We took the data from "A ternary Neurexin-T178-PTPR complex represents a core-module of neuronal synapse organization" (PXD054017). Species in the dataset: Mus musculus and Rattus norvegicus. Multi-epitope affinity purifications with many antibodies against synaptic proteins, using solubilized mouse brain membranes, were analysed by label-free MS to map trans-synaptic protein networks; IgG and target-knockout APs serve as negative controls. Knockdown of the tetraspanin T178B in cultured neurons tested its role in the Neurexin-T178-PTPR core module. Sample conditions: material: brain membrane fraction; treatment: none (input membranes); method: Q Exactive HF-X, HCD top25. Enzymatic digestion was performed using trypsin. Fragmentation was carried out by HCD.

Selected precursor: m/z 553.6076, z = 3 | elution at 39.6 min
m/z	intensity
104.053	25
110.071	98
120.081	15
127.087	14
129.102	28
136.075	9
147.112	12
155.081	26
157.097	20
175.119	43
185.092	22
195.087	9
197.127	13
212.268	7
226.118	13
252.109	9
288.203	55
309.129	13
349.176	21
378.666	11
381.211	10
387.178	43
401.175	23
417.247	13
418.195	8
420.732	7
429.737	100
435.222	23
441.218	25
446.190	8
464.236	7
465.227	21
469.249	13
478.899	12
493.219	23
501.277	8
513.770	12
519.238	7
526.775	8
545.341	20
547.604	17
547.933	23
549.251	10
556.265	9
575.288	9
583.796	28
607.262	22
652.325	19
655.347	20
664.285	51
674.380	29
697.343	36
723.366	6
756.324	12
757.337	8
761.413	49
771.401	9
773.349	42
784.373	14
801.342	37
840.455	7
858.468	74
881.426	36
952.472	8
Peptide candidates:
1. [Gln->pyro-Glu]-QLMHNGHPSEKEIR (99%)
Modified residues: cyclisation to pyroglutamate on the N-terminus; Formula: C70H111N23O22S; Monoisotopic mass: 1657.7995 Da; Explained intensity: 69%; Cleavages seen: 12 of 13; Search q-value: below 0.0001; Protein's organism: Mus musculus; Precursor neutral mass: 1657.801 Da; Order not shown by the fragments: Q1-L2
Marked peaks:
175.119  y1
288.203  y2
417.247  y3
545.341  y4
674.380  y5
761.413  y6
381.211  y6^2
858.468  y7
429.737  y7^2
526.775  y9^2
583.796  y10^2
652.325  y11^2
435.222  y11^3
478.899  y12^3
493.219  b4
607.262  b5
664.285  b6
801.342  b7
401.175  b7^2
840.455  y7-18
420.732  y7-18^2
575.288  y10-17^2
197.127  a2
465.227  a4
773.349  a7
547.604  parent-18^3
547.933  parent-17^3
157.097  int(PS-28)
185.092  int(PS)
195.087  int(GH)
252.109  int(HN)
309.129  int(HNG)
446.190  int(HNGH)
104.053  imm. M
110.071  imm. H